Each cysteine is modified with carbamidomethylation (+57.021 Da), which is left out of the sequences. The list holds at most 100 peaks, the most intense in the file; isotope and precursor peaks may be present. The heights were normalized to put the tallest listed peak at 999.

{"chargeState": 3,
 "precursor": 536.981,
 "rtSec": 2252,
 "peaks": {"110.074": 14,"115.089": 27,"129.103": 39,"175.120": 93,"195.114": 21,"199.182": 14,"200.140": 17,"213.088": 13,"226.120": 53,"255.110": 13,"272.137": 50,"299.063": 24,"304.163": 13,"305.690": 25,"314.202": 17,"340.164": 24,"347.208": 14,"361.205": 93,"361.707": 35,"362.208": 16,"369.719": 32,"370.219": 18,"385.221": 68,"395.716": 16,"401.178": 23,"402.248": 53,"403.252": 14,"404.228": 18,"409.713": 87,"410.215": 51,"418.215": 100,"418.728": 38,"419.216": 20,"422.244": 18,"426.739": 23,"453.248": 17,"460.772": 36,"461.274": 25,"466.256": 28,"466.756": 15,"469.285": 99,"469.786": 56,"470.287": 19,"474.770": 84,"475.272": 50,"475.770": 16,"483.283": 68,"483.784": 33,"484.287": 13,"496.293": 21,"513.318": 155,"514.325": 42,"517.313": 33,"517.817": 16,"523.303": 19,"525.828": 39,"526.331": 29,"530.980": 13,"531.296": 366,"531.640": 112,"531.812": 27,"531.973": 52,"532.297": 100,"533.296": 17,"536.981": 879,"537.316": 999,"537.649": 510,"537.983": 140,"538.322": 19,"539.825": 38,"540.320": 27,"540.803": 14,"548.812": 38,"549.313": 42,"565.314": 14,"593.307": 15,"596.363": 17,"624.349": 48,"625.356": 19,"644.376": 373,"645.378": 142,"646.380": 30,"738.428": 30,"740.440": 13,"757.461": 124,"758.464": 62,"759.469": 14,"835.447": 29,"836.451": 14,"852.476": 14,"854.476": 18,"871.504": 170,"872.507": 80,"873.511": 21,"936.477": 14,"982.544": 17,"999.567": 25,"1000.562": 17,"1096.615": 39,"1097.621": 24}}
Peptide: RDLKPQNLLINER (confidence 99%)
Order not shown by the fragments: R1-D2
Fragment ions:
175.120: y1
304.163: y2
531.296: y4
644.376: y5
757.461: y6
871.504: y7
999.567: y8
1096.615: y9
548.812: y9(2+)
272.137: b2
385.221: b3
513.318: b4
305.690: b5(2+)
738.428: b6
369.719: b6(2+)
852.476: b7
426.739: b7(2+)
483.283: b8(2+)
539.825: b9(2+)
596.363: b10(2+)
401.178: y3-NH3
740.440: y6-NH3
854.476: y7-NH3
982.544: y8-NH3
255.110: b2-NH3
496.293: b4-NH3
361.205: b6-NH3(2+)
835.447: b7-NH3
474.770: b8-NH3(2+)
530.980: p-H2O(3+)
536.981: p(3+)
226.120: internal PQ
340.164: internal PQN
453.248: internal PQNL
361.707: b6-NH3(2+) M+1
362.208: b6-NH3(2+) M+2
370.219: b6(2+) M+1
475.272: b8-NH3(2+) M+1
475.770: b8-NH3(2+) M+2
483.784: b8(2+) M+1
484.287: b8(2+) M+2
514.325: b4 M+1
537.316: p(3+) M+1
537.649: p(3+) M+2
537.983: p(3+) M+3
549.313: y9(2+) M+1
645.378: y5 M+1
646.380: y5 M+2
758.464: y6 M+1
759.469: y6 M+2
836.451: b7-NH3 M+1
872.507: y7 M+1
873.511: y7 M+2
1000.562: y8 M+1
1097.621: y9 M+1

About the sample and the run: Biological source: Homo sapiens. The peptide ions were fragmented by HCD.